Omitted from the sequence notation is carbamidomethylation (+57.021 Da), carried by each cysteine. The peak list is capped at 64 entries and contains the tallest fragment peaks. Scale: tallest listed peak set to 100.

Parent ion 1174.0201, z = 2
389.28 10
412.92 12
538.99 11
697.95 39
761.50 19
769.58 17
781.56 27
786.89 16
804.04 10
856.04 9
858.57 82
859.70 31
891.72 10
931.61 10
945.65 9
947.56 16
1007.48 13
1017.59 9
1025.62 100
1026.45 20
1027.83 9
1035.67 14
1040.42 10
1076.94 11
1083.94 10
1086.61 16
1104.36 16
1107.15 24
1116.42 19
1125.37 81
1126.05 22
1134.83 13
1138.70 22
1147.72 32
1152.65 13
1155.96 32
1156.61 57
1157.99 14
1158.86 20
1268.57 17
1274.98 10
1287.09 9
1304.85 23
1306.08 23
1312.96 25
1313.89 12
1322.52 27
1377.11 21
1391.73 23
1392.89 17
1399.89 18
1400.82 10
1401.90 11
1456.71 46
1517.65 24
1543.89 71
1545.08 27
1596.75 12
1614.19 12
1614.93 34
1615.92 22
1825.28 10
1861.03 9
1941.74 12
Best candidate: none found
Neutral mass: 2346.026 Da

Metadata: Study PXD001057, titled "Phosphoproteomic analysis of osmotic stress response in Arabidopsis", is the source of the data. This sample is of Arabidopsis thaliana origin. Seedlings grown in liquid culture 10 d with 14N or 15N nitrogen; mixed 1:1 (treated/control); soluble proteins methanol/chloroform precipitated, trypsin digested, SCX fractionated, TiO2 phosphopeptide enrichment, LC-MS/MS on LTQ Orbitrap. Conditions of this sample: strain: Columbia-0; genotype: wild type; time: 10 d growth, 5 min treatment; medium: modified Murashige and Skoog liquid medium with 1% sucrose; extract: soluble fraction, phosphopeptides enriched by TiO2; fraction: SCX fraction 5. Spectra were acquired on LTQ Orbitrap. Expect fragment mass errors of up to 0.5 m/z.